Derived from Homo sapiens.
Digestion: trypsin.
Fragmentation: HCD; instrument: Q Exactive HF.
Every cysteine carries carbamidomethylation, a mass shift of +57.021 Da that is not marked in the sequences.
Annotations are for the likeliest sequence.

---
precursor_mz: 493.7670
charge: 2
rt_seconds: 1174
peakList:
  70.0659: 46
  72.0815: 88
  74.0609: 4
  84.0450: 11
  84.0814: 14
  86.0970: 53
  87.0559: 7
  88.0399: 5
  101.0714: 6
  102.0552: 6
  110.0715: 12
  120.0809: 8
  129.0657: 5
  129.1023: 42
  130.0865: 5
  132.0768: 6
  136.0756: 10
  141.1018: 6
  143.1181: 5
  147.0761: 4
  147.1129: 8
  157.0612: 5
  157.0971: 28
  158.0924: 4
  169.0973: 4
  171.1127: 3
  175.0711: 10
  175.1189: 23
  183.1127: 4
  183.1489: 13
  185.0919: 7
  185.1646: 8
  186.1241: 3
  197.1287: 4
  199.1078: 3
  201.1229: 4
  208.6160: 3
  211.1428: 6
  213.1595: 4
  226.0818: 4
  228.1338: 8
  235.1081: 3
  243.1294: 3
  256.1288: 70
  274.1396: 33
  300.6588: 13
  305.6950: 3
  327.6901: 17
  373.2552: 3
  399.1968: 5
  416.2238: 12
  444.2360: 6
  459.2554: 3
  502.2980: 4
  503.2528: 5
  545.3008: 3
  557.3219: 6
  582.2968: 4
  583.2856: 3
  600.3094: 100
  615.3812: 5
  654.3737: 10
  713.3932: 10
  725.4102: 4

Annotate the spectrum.
175.1189 is y1+ | 416.2238 is y4+ | 503.2528 is y5+ | 600.3094 is y6+ | 300.6588 is y6++ | 713.3932 is y7+ | 175.0711 is b2+ | 274.1396 is b3+ | 158.0924 is y1-NH3+ | 399.1968 is y4-NH3+ | 243.1294 is y5-H2O++ | 582.2968 is y6-H2O+ | 583.2856 is y6-NH3+ | 157.0612 is b2-H2O+ | 256.1288 is b3-H2O+ | 147.0761 is a2+ | 157.0971 is internal PS-CO | 183.1489 is internal LP-CO | 185.0919 is internal PS | 185.1646 is internal VL-CO | 211.1428 is internal LP | 213.1595 is internal VL | 70.0659 is P immonium | 72.0815 is V immonium | 86.0970 is L/I immonium

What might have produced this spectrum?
{"SSVLPSPSGR": "secure"}

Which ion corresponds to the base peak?
At m/z 600.3094 the ion is y6+, which denotes the last 6 residues (PSPSGR), charge 1+.